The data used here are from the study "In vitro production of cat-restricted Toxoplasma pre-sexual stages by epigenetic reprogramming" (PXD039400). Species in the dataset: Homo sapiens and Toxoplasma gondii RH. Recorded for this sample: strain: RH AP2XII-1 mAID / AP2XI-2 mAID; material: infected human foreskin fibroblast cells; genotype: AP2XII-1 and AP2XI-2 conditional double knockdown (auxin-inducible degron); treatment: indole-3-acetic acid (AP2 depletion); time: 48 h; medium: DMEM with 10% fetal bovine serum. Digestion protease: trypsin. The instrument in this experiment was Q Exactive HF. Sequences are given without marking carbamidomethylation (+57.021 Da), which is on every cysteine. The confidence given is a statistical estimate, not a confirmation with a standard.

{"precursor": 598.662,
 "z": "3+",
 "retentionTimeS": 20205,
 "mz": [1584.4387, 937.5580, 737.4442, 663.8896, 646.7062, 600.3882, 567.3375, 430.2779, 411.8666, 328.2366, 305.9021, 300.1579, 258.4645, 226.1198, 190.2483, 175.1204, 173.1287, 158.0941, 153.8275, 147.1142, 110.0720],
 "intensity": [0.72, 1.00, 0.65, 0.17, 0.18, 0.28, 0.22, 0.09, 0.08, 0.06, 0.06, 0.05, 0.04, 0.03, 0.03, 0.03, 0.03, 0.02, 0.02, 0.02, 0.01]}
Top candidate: AGGCLLDAVSLAVHAALR - 90%
PTMs: only the fixed ones; Elemental formula: C77H132N24O23S; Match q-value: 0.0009; Observed mass: 1792.964 Da; Stretches of unproven order: A1-V9, S10-L11, A12-V13, A15-L17
Assigned peaks:
110.0720,H immonium
158.0941,a3+
175.1204,y1+
300.1579,int. LDA
430.2779,y4+
567.3375,y5+
737.4442,y7+
937.5580,y9+